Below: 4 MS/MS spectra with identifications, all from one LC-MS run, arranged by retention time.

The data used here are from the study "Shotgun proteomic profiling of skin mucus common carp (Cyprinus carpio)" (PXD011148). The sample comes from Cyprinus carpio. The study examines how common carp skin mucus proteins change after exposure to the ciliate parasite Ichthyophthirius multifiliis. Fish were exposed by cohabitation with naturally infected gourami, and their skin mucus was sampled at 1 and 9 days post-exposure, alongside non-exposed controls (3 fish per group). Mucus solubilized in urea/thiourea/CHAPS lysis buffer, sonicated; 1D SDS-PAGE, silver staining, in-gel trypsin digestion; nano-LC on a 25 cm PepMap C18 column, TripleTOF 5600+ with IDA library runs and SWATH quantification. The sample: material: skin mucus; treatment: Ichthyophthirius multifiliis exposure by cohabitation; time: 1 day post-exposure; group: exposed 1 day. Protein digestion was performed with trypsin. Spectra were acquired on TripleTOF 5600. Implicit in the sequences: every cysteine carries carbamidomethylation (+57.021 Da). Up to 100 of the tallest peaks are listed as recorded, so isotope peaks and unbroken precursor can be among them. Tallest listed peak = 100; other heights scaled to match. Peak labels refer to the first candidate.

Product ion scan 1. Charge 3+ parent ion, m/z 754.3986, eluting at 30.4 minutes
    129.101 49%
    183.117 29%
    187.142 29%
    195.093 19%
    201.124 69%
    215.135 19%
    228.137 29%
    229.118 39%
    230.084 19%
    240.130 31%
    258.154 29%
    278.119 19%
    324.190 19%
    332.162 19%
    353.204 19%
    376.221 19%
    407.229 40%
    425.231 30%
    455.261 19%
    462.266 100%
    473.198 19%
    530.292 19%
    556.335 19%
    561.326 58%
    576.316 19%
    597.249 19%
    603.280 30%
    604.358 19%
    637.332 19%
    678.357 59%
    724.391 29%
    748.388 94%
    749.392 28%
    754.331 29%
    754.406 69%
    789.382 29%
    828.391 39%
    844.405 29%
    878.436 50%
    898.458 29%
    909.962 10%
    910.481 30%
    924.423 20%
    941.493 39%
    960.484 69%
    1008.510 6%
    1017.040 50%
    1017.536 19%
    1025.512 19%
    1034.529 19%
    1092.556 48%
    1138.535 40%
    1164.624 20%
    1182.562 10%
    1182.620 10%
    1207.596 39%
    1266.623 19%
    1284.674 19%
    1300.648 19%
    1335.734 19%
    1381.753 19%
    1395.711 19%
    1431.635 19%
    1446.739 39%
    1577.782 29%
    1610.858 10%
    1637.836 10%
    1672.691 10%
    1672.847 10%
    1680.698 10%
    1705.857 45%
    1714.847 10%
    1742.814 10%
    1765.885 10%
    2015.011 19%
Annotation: 748.39 is parent-18^3 | 201.12 is a2 | 960.48 is y16^2 | 678.36 is y17^3 | 878.44 is y7 | 1017.04 is y17^2 | 129.10 is y1-18 | 1092.56 is y9 | 1705.86 is y14 | 229.12 is b2 | 1207.60 is y10 | 1446.74 is y12-17 | 425.23 is b4-18 | 603.28 is y5-18 | 1577.78 is y13 | 195.09 is y3-17^2 | 324.19 is b3-18 | 556.34 is b5 | 576.32 is b10-18^2 | 1017.54 is y17^2 M+1 | 909.96 is y15^2 | 1008.51 is y17-17^2
Potential peptides:
- EVLTLQNQKDTIEKNTMQK (prob. 0.90)
Precursor error: +0.3 ppm | Intensity explained: 40% | Observed mass: 2260.174 Da | Residues the ladder does not order: E1-V2, N7-K9, T11-I12, E13-K19

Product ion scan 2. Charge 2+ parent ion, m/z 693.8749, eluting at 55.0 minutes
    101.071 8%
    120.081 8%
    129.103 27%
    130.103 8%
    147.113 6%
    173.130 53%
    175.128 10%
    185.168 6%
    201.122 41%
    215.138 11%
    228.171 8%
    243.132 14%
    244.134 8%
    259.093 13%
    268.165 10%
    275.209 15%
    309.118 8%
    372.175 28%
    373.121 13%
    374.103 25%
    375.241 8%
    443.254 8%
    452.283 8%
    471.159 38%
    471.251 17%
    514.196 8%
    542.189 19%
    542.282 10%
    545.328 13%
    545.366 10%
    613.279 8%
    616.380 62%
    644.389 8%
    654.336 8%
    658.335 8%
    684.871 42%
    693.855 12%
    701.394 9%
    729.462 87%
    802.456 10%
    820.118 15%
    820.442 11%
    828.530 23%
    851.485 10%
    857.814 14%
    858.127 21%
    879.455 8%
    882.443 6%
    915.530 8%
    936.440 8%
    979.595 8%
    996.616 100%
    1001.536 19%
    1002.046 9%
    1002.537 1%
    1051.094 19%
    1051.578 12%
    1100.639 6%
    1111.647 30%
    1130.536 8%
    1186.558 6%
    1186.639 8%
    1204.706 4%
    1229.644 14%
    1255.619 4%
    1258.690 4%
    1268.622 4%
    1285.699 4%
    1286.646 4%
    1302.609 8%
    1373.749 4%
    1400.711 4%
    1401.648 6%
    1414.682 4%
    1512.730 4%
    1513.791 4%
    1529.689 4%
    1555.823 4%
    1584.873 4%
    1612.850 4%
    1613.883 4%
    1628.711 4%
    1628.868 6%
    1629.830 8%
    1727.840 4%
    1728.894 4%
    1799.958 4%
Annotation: 996.62 is y10 | 729.46 is y7 | 616.38 is y6 | 173.13 is internal IS-28 | 684.87 is parent-18^2 | 201.12 is internal IS | 471.16 is b4-17 | 1111.65 is y11 | 374.10 is b3-17 | 828.53 is y8 | 542.19 is b5-17 | 373.12 is b3-18 | 268.17 is internal PAV | 101.07 is a1 | 375.24 is y3 | 979.60 is y10-17 | 1258.69 is y12
Potential peptides:
- QM(ox)DPAVIAGIISR (prob. 0.99)
Precursor error: +1.1 ppm | Intensity explained: 48% | Observed mass: 1385.735 Da | Residues the ladder does not order: P4-A5, A8-I10, I11-R13

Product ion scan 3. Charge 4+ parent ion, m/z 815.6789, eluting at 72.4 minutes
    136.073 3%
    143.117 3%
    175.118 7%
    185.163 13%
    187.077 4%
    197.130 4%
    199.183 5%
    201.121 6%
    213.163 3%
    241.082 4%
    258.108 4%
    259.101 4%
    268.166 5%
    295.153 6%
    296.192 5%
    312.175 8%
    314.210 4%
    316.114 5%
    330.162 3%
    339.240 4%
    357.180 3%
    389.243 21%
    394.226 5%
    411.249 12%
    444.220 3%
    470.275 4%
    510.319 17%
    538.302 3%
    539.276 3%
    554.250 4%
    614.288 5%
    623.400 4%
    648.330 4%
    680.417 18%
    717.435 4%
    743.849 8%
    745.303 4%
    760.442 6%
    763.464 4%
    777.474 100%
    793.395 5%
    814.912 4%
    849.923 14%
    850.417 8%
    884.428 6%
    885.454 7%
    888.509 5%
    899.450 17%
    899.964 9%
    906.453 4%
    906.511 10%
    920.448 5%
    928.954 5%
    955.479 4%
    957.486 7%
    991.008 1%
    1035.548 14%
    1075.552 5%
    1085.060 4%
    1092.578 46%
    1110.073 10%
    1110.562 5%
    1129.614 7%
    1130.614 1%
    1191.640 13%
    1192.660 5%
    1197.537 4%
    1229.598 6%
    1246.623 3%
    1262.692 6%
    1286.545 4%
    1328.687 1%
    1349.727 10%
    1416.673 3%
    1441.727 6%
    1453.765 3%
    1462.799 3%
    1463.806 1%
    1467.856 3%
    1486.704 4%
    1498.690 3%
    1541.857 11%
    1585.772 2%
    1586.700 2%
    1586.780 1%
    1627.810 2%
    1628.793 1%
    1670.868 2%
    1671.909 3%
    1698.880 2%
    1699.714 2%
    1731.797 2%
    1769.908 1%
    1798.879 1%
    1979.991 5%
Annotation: 777.47 is y7 | 1092.58 is y10 | 389.24 is y7^2 | 680.42 is y6 | 510.32 is y4 | 899.45 is b17^2 | 1035.55 is y9 | 849.92 is b16^2 | 185.16 is a2 | 1191.64 is y11 | 411.25 is y3 | 906.51 is y8 | 1349.73 is y13 | 312.18 is y2 | 175.12 is y1 | 957.49 is b8 | 760.44 is y7-17 | 295.15 is y2-17 | 1262.69 is y12 | 1441.73 is b13 | 888.51 is y8-18 | 296.19 is b3-18 | 268.17 is internal PGI | 1075.55 is y10-17 | 1979.99 is b19-18 | 316.11 is internal GEE | 394.23 is y3-17 | 258.11 is internal GEA | 623.40 is y5 | 314.21 is b3 | 1462.80 is y14 | 136.07 is Imm-Y | 357.18 is internal EGGL | 213.16 is b2 | 1627.81 is b15 | 1463.81 is y14 M+1 | 991.01 is b19-17^2
Potential peptides:
- VITVEDHYKEGGLGEAVLSAVGEEPGIVVHR (prob. 0.99)
Precursor error: -0.6 ppm | Intensity explained: 64% | Observed mass: 3258.686 Da | Residues the ladder does not order: V1-I2, V4-Y8, K9-L13, G14-E15

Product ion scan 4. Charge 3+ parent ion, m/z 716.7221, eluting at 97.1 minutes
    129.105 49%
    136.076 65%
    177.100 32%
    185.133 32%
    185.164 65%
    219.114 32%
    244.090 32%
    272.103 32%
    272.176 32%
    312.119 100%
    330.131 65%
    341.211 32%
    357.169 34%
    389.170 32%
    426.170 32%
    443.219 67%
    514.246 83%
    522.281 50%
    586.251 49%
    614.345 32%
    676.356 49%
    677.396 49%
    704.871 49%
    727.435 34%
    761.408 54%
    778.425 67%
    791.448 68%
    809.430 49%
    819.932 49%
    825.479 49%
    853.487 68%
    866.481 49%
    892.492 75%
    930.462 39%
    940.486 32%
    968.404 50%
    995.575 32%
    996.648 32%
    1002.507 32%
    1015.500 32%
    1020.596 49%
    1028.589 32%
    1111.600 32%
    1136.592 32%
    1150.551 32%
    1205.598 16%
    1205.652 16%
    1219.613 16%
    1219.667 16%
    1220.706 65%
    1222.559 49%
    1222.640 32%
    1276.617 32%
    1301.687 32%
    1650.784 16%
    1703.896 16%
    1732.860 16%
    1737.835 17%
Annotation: 312.12 is b3-18 | 514.25 is b5 | 892.49 is y8 | 791.45 is y7 | 853.49 is y16^2 | 443.22 is b4 | 330.13 is b3 | 761.41 is y14^2 | 704.87 is y13^2 | 809.43 is b8-18 | 1020.60 is y9 | 389.17 is internal SVSD | 1222.64 is y11 | 1205.60 is y11-17
Potential peptides:
- (ac)-ASEIALLSVSDKTGLVEFAR (prob. 0.90)
Precursor error: -1.4 ppm | Intensity explained: 33% | Observed mass: 2147.144 Da | Residues the ladder does not order: A1-E3, S8-V9, S10-D11, G14-R20